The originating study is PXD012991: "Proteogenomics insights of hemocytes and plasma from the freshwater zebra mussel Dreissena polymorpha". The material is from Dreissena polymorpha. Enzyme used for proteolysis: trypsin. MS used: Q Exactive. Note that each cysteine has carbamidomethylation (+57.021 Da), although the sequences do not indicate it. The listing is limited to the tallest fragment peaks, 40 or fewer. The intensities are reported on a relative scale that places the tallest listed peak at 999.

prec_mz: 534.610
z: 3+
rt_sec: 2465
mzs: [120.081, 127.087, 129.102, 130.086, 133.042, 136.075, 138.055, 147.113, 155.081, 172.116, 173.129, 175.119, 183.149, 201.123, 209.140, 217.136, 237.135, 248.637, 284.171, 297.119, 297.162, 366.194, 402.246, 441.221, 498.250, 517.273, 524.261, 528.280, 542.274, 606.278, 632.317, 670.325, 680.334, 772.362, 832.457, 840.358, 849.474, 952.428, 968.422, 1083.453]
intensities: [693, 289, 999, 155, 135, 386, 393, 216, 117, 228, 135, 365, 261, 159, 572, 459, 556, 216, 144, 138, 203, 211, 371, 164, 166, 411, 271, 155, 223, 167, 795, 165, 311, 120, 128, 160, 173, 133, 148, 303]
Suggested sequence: GKLDNPM[Oxidation]VVPICSR
Chance of being right: 90%
Modified residues: oxidation on M7
Molecular formula: C67H116N20O21S2
Share of listed intensity explained: 16%
Backbone bonds with an ion: 5 of 13
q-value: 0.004
Order not fixed by the main ion series: G1-N5, P6-M7, P10-S13
Interpreted peaks: 133.042 = imm(C(cam)) | 175.119 = y1 | 366.194 = y6++ | 528.280 = b5 | 632.317 = y5 | 772.362 = b7